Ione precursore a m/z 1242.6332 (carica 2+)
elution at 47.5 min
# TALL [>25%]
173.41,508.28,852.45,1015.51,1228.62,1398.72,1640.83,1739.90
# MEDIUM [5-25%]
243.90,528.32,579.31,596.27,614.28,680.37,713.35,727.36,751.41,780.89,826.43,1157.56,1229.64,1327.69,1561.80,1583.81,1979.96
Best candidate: ITADGSSIVGGQAVNVYTATAPYTK [99%]
Molecular formula: C109H174N28O38; Explained intensity: 77%; Measured neutral mass: 2483.252 Da
Explained peaks:
ion	m/z
y(4)	508.28
y(5)	579.31
y(6)	680.37
y(7)	751.41
y(8)	852.45
y(9)	1015.51
y(11)	1228.62
y(12)	1327.69
y(13)	1398.72
y(15)	1583.81
y(16)	1640.83
y(17)	1739.90
b(13)	1157.56
b(7)-H2O	614.28
b(8)-H2O	727.36
b(9)-H2O	826.43

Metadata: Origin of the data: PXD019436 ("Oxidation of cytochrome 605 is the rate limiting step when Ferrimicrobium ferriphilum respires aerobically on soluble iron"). The sample was taken from Ferrimicrobium acidiphilum DSM 19497. Proteins were cut into peptides with trypsin. For these measurements the instrument was Orbitrap Fusion and fragmentation was done by HCD.